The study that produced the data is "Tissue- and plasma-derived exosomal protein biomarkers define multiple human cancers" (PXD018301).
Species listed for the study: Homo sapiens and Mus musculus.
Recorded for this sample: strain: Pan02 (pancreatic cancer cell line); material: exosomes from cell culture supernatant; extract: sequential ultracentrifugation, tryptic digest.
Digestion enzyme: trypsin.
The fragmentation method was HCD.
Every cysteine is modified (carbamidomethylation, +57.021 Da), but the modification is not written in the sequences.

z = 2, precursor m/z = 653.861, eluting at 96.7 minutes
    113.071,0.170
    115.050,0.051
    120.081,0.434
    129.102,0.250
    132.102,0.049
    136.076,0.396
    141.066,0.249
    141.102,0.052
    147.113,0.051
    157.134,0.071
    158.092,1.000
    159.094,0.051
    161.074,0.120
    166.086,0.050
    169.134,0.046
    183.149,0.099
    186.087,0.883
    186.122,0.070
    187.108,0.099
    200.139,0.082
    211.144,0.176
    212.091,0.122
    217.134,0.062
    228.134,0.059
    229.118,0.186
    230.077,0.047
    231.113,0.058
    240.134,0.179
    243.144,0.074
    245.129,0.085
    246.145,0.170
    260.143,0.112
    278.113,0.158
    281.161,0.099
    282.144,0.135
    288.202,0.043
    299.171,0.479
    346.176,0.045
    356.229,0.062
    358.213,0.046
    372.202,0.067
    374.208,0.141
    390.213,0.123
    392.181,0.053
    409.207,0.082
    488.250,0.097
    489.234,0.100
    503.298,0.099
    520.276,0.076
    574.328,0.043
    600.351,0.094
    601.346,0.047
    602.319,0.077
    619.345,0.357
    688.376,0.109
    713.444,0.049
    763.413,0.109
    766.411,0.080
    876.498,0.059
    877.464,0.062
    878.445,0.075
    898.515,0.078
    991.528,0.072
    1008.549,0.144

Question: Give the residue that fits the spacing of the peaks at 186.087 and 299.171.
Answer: Here the gap is 113.084, a match for leucine or isoleucine (L/I) with its residue mass of 113.084.

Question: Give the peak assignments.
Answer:
mz,ion
132.102,y_1 +L
246.145,y_2 +N
409.207,y_3 +Y
619.345,y_5 +PL
766.411,y_6 +F
1008.549,y_9 +GGK
186.087,b_2 +NA
299.171,b_3 +I
688.376,b_7
898.515,b_9 +PL
228.134,y_2-H2O
229.118,y_2-NH3
392.181,y_3-NH3
602.319,y_5-NH3
991.528,y_9-NH3
281.161,b_3-H2O
282.144,b_3-NH3
158.092,a_2
115.050,int GG
183.149,int PL-CO
186.122,int GK
211.144,int PL
217.134,int FP-CO
243.144,int GGK
245.129,int FP
278.113,int YN
356.229,int IGGK
358.213,int FPL
374.208,int PLY
390.213,int GGKF
488.250,int PLYN
120.081,immonium F
136.076,immonium Y
159.094,a_2 iso1

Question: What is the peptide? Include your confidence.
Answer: NAIGGKFPLYNL
Estimated probability: 0.99